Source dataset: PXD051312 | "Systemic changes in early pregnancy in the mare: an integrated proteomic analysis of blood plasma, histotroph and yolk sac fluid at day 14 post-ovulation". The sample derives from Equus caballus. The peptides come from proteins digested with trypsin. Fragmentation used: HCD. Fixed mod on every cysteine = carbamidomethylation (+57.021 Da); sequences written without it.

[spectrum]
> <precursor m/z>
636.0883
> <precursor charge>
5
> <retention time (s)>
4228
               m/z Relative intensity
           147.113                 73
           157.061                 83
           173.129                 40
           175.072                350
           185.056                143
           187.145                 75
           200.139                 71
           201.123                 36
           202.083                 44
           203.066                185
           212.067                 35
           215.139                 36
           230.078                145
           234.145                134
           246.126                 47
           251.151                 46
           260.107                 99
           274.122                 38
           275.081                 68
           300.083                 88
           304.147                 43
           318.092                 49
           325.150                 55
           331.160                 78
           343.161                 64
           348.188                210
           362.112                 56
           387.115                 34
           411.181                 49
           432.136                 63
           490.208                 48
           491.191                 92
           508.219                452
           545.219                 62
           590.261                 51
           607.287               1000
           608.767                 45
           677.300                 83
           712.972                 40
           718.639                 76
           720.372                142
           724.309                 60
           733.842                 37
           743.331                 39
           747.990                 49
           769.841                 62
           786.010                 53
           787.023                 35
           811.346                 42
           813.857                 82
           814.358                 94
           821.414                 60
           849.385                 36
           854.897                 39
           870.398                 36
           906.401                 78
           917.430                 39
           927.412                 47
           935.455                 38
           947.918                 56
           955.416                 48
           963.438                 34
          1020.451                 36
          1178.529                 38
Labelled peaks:
mz,ion
147.113,y1 +K
234.145,y2 +S
348.188,y3 +N
508.219,y4 +C
607.287,y5 +V
304.147,y5++
720.372,y6 +I
821.414,y7 +T
935.455,y8 +N
203.066,b2 +DS
318.092,b3 +D
432.136,b4 +N
545.219,b5 +L
724.309,b18+++
747.990,b19+++ +A
786.010,b20+++ +N
331.160,y3-NH3
490.208,y4-H2O
491.191,y4-NH3
590.261,y5-NH3
185.056,b2-H2O
300.083,b3-H2O
175.072,a2
187.145,internal-TI-CO
202.083,internal-NS
215.139,internal-TI
230.078,internal-DN
246.126,internal-LC-CO
251.151,internal-LH
260.107,internal-VC
274.122,internal-LC
275.081,internal-CN
343.161,internal-DNL
362.112,internal-CNS
411.181,internal-CLH
Proposed peptide: DSDNLCLHFNPRFNMHGDANTIVCNSK
Certainty: 99%
Molecular formula: C132H202N42O44S3; Calculated monoisotopic mass: 3175.4022 Da; Mass error: +0.9 ppm; Matched intensity: 74%; Bonds covered: 13 of 26; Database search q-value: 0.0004